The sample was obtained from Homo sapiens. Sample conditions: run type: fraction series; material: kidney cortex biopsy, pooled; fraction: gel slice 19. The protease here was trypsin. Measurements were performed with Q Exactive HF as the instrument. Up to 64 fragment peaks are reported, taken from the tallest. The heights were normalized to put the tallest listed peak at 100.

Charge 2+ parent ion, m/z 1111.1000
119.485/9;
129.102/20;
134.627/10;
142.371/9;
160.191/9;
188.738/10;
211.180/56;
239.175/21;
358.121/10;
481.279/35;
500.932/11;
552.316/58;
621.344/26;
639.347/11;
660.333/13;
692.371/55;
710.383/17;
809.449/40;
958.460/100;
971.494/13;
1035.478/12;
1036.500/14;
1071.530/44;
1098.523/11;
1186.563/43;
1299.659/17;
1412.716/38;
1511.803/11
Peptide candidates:
* (+26)-LVGQGASAVLLDLPNSGGEAQAK (very likely, 90%)
Mods: an acetaldehyde adduct on the N-terminus; Monoisotopic mass: 2220.1750 Da; Intensity explained: 84%; Bonds covered: 11 of 22; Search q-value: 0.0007; Organism: Homo sapiens; Measured neutral mass: 2220.185 Da
Fragment annotation:
y7 660.333
y10 958.460
y11 1071.530
y12 1186.563
y13 1299.659
y14 1412.716
y15 1511.803
b2 239.175
b5 481.279
b6 552.316
b7 639.347
b8 710.383
b9 809.449
y1-H2O 129.102
b7-H2O 621.344
b8-H2O 692.371
a2 211.180